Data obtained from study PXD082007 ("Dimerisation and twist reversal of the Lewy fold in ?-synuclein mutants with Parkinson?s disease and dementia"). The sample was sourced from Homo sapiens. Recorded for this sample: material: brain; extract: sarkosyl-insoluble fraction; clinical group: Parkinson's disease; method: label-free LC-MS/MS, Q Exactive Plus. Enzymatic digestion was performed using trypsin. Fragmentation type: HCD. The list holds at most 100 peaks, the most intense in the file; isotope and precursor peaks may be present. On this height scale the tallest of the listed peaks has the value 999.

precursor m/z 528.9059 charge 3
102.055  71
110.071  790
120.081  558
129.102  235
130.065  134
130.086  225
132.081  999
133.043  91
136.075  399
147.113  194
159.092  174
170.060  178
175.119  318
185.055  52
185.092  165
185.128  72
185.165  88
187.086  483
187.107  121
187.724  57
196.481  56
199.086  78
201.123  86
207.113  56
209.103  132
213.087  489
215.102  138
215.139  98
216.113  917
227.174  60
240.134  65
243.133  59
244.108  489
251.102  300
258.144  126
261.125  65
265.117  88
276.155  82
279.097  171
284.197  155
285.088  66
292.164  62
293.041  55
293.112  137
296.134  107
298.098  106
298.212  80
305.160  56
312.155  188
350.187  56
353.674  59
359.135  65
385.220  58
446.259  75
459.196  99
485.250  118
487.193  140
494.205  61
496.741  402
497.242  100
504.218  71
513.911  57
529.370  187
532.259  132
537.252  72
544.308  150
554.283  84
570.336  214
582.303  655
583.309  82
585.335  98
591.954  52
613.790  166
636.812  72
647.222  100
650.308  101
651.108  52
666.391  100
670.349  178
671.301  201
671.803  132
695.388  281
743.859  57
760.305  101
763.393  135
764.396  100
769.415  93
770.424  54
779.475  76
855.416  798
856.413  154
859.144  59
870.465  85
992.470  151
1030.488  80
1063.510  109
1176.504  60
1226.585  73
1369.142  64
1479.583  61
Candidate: GWDYAHC[+57.0215]LPYFR (almost certain)
Calculated mass: 1583.6980 Da
Precursor error: -1.3 ppm
Matched intensity: 50%
Bonds covered: 9 of 11
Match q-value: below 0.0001
Protein: Choline dehydrogenase, mitochondrial (CHDH, Q8NE62)
Residues: 157-168
Taxon: Homo sapiens
Measured neutral mass: 1583.696 Da
Residues the ladder does not order: G1-W2, Y10-F11
Peak identities: 110.07 immonium H, 120.08 immonium F, 133.04 immonium C(cam), 136.08 immonium Y, 159.09 immonium W, 175.12 y1, 209.10 AH internal, 216.11 a2, 244.11 b2, 251.10 DY-CO internal, 261.13 PY internal, 279.10 DY internal, 298.10 HC[+57.0215] internal, 305.16 y2-NH3, 359.14 b3, 485.25 y3, 487.19 DYAH internal, 496.74 y7++, 497.24 y7++ 13C, 532.26 y8++, 582.30 y4, 583.31 y4 13C, 613.79 y9++, 671.30 y10++, 671.80 y10++ 13C, 695.39 y5, 855.42 y6, 856.41 y6 13C, 992.47 y7, 1063.51 y8, 1226.59 y9